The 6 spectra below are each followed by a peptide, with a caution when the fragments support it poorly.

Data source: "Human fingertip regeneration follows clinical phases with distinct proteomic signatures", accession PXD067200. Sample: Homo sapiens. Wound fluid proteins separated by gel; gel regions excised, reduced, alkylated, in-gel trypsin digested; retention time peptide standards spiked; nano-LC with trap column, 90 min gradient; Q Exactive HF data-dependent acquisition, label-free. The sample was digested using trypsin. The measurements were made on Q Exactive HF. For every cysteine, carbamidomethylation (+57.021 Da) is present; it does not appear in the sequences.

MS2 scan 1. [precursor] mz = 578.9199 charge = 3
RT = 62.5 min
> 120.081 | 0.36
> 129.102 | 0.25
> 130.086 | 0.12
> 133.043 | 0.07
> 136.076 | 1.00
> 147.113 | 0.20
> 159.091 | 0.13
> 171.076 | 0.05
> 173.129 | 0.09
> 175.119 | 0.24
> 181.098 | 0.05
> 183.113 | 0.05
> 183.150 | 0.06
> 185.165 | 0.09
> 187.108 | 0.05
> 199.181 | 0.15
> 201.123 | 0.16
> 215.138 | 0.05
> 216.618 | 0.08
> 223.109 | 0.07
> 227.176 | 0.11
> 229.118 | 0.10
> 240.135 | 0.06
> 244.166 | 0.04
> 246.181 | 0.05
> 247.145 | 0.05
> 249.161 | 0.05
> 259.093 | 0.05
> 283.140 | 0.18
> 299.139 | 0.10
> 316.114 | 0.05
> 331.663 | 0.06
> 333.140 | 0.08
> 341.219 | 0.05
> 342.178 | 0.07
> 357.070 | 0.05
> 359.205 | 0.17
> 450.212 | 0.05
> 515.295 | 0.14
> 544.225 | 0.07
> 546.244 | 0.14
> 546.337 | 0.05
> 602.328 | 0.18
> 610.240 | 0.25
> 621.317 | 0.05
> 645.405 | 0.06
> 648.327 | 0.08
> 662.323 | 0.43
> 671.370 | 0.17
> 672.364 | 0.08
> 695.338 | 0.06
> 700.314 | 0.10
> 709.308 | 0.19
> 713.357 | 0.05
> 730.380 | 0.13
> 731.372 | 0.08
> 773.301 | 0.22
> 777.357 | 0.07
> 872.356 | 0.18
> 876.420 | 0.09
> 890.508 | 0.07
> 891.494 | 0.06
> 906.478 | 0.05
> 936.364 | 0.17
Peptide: VEAEDVGVYYCM[Oxidation]QR
Probability: 0.99
Monoisotopic mass: 1733.7389 Da
Source protein: Immunoglobulin kappa variable 2-40 (IGKV2-40, A0A087WW87)
Protein's organism: Homo sapiens
Ions assigned: 175.119 is y_1 | 450.212 is y_3 | 610.240 is y_4 | 773.301 is y_5 | 936.364 is y_6 | 229.118 is b_2 | 544.225 is b_5 | 700.314 is b_7 | 546.244 is y_4-CH4SO | 709.308 is y_11-H2O 2+ | 201.123 is a_2 | 316.114 is AED internal | 133.043 is imm. C(cam) | 136.076 is imm. Y

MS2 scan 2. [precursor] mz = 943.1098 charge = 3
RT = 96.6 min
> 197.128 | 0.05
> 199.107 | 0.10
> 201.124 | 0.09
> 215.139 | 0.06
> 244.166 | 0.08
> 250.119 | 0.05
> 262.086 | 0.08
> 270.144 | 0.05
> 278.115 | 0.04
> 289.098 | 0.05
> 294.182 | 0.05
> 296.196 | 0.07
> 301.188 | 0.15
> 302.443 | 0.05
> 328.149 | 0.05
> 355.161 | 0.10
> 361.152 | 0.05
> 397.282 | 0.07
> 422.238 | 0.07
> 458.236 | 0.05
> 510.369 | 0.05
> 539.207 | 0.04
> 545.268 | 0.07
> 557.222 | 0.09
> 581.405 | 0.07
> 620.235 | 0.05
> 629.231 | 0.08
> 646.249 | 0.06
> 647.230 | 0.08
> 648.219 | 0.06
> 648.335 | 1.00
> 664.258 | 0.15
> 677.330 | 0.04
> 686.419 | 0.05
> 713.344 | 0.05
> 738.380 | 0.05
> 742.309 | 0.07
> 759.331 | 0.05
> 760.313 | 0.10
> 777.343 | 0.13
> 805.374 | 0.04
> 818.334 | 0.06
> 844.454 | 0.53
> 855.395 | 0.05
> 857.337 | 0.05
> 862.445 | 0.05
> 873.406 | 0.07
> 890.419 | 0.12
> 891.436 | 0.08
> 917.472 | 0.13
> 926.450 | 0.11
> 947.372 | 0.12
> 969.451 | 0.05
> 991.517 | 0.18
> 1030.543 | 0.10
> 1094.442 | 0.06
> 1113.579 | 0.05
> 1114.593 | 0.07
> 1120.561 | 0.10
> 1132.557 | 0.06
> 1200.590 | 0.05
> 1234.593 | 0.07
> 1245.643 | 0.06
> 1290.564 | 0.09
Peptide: SSEM[Oxidation]NVLIPTEGGDFNEFPVPEQFK
Probability: 0.90
Monoisotopic mass: 2826.3058 Da
Source protein: Adenylyl cyclase-associated protein 1 (CAP1, Q01518)
Protein's organism: Homo sapiens
Ions assigned: 294.182 is y_2 | 422.238 is y_3 | 648.335 is y_5 | 844.454 is y_7 | 991.517 is y_8 | 1120.561 is y_9 | 1234.593 is y_10 | 969.451 is y_17 2+ | 664.258 is b_6 | 777.343 is b_7 | 890.419 is b_8 | 646.249 is b_6-H2O | 647.230 is b_6-NH3 | 713.344 is b_7-CH4SO | 759.331 is b_7-H2O | 760.313 is b_7-NH3 | 873.406 is b_8-NH3 | 197.128 is PV internal | 199.107 is PT internal | 262.086 is M[Oxidation]N internal | 328.149 is PTE internal | 355.161 is PEQ internal | 361.152 is M[Oxidation]NV internal | 557.222 is PTEGGD internal

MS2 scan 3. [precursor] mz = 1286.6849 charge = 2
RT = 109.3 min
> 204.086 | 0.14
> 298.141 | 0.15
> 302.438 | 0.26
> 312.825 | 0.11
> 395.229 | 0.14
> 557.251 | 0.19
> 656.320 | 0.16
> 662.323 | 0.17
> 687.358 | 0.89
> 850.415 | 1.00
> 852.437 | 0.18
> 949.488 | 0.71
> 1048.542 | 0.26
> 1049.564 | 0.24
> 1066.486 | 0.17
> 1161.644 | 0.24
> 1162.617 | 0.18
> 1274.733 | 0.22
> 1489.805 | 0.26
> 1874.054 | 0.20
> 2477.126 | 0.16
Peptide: VNVEDAGGETLGRLLVVYPWTQR
Probability: 0.90
Monoisotopic mass: 2571.3445 Da
Ions assigned: 687.358 is y_5 | 850.415 is y_6 | 949.488 is y_7 | 1048.542 is y_8 | 1161.644 is y_9 | 1274.733 is y_10 | 557.251 is b_5

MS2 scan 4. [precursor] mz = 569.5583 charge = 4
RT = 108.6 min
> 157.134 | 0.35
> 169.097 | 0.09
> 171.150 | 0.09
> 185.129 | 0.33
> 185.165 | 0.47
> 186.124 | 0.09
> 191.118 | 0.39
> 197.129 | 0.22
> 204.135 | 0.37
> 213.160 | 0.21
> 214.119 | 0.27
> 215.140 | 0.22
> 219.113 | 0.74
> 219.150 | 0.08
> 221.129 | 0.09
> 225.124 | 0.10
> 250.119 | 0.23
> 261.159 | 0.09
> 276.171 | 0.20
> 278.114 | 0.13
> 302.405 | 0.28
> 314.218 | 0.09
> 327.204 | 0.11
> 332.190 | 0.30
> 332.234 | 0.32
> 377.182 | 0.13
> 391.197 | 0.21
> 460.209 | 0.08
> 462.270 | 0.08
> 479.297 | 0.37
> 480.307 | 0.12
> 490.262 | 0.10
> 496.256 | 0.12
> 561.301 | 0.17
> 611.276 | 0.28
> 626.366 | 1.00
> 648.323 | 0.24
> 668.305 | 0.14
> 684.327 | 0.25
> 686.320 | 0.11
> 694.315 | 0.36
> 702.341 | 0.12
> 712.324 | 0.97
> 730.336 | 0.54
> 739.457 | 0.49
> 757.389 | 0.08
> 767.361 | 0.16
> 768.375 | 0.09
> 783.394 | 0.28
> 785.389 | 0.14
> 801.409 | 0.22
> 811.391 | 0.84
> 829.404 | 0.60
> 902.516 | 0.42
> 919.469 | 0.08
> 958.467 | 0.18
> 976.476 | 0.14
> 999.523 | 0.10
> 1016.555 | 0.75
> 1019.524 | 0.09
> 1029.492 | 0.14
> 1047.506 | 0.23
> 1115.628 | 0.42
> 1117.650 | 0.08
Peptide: ELDRDTVFALVNYIFFKGK
Probability: 0.99
Monoisotopic mass: 2274.2049 Da
Source protein: Alpha-1-antitrypsin (SERPINA1, P01009)
Protein's organism: Homo sapiens
Ions assigned: 204.135 is y_2 | 332.234 is y_3 | 479.297 is y_4 | 626.366 is y_5 | 739.457 is y_6 | 902.516 is y_7 | 1016.555 is y_8 | 1115.628 is y_9 | 730.336 is b_6 | 829.404 is b_7 | 976.476 is b_8 | 1047.506 is b_9 | 186.124 is y_2-H2O | 314.218 is y_3-H2O | 462.270 is y_4-NH3 | 999.523 is y_8-NH3 | 225.124 is b_2-H2O | 496.256 is b_4-H2O | 611.276 is b_5-H2O | 712.324 is b_6-H2O | 811.391 is b_7-H2O | 958.467 is b_8-H2O | 1029.492 is b_9-H2O | 215.140 is a_2 | 702.341 is a_6 | 801.409 is a_7 | 1019.524 is a_9 | 157.134 is AL-CO internal | 185.129 is AL internal | 185.165 is LV-CO internal | 191.118 is FA-CO internal | 213.160 is LV internal | 214.119 is VN internal | 219.113 is FA internal | 250.119 is NY-CO internal | 261.159 is IF internal | 276.171 is FK internal | 278.114 is NY internal | 327.204 is LVN internal | 377.182 is VNY internal | 391.197 is NYI internal

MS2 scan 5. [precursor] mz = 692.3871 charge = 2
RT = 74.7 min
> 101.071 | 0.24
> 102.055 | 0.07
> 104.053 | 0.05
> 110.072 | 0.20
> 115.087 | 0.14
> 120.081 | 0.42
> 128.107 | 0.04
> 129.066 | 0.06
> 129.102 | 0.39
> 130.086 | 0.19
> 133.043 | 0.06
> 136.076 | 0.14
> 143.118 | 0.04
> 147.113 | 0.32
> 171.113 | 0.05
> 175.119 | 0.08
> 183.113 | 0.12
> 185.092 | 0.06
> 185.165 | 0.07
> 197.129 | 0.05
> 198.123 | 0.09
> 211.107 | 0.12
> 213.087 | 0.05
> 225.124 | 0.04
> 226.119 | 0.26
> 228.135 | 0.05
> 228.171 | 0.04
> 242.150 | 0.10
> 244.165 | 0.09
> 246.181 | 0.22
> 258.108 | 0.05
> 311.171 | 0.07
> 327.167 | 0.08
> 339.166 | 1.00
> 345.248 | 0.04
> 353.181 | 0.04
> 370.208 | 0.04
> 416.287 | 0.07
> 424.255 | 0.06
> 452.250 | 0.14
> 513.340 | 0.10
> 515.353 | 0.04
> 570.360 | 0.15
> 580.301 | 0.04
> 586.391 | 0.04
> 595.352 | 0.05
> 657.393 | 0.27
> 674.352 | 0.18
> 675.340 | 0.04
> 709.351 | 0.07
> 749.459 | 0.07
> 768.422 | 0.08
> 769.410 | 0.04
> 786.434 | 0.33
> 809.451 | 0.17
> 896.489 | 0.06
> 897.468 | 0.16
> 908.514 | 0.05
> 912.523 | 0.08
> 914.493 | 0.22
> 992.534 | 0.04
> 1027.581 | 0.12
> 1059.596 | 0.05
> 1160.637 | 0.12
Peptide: QPVFYYRRVR
Probability: 0.99
Monoisotopic mass: 1382.7571 Da
Source protein: DnaJ homolog subfamily C member 1 (DNAJC1, Q96KC8)
Protein's organism: Homo sapiens
Ions assigned: 175.119 is y_1 | 586.391 is y_4 | 749.459 is y_5 | 912.523 is y_6 | 1059.596 is y_7 | 226.119 is b_2 | 101.071 is a_1 | 198.123 is a_2 | 120.081 is imm. F | 136.076 is imm. Y

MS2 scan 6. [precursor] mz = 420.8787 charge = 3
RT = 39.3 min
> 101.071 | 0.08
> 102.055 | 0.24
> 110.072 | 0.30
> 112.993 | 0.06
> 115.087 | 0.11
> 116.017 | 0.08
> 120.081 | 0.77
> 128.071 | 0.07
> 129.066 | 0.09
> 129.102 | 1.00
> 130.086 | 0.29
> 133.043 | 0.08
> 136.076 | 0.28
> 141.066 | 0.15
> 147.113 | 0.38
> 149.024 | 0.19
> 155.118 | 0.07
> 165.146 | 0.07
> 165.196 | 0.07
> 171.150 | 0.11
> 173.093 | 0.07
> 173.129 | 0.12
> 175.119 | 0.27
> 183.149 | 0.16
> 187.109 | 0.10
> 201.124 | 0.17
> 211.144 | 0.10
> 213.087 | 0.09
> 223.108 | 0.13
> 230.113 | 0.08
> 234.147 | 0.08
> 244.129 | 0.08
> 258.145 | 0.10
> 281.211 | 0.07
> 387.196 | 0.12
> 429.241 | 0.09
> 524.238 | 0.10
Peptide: unknown